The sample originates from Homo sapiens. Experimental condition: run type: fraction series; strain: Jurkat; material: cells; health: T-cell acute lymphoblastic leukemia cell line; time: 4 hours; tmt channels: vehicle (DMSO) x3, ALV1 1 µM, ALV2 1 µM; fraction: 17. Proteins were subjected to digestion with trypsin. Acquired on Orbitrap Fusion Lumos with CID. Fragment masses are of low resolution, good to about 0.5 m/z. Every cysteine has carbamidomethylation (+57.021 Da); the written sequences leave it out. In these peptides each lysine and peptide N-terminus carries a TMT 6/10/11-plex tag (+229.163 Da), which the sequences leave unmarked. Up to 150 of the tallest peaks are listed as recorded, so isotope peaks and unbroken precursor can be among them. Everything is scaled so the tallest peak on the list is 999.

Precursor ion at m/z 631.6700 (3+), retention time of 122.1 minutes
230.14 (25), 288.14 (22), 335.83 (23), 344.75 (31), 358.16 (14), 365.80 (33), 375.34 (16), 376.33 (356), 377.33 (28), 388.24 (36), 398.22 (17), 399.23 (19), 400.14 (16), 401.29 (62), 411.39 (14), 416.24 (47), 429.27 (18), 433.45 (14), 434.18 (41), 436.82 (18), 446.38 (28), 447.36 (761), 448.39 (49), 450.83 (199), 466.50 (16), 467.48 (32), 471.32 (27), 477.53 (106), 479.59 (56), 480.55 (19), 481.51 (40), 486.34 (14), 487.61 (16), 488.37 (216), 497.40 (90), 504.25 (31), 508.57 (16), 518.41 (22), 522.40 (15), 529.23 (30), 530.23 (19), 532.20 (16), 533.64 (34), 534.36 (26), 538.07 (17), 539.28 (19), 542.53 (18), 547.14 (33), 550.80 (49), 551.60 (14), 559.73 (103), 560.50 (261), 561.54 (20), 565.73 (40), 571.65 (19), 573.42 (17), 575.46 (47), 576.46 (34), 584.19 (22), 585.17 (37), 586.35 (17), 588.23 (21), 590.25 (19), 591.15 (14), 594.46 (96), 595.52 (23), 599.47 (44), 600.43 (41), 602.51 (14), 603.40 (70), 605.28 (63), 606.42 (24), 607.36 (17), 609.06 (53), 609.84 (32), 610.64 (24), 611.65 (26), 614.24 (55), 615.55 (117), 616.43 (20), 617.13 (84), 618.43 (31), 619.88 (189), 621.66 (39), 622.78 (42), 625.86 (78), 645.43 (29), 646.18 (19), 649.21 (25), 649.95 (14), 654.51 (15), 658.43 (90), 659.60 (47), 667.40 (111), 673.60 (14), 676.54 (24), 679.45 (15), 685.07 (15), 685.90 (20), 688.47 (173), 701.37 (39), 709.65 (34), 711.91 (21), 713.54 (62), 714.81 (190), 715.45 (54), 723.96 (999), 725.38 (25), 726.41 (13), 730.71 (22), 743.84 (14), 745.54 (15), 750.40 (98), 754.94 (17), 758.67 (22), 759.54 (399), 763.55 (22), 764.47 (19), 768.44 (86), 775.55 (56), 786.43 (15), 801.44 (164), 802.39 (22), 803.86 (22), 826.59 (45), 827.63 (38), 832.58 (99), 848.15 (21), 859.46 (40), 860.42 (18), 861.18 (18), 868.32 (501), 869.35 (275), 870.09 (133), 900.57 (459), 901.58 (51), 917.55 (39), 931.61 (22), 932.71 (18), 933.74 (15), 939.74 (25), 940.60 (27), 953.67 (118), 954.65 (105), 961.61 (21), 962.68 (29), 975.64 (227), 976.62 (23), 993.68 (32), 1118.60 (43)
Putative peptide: CNEPAVW[Dioxidation]SQLAK
Confidence: 0.90
Lower-ranked matches: none found
PTMs: dioxidation on W7
Molecular formula: C77[13C]8H135N19[15N]2O25S
Calculated mass: 1891.9868 Da
Precursor mass error: +0.7 ppm
Bonds covered: 8 of 11
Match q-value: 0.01
Protein's organism: Homo sapiens
Observed mass: 1891.988 Da
Residues whose order the peaks leave open: C1-N2, E3-A5
Ions assigned: 376.33 -> y1; 377.33 -> y1 iso1; 447.36 -> y2; 448.39 -> y2 iso1; 450.83 -> b6++; 488.37 -> y6-H2O++; 497.40 -> y6++; 504.25 -> b2; 559.73 -> b7++; 560.50 -> y3; 561.54 -> y3 iso1; 594.46 -> b8-H2O++; 658.43 -> b9-H2O++; 667.40 -> b9++; 688.47 -> y4; 714.81 -> b10-H2O++; 723.96 -> b10++; 750.40 -> b11-H2O++; 759.54 -> b11++; 775.55 -> y5; 801.44 -> b5; 802.39 -> b5 iso1; 900.57 -> b6; 901.58 -> b6 iso1; 975.64 -> y6-H2O; 993.68 -> y6; 1118.60 -> b7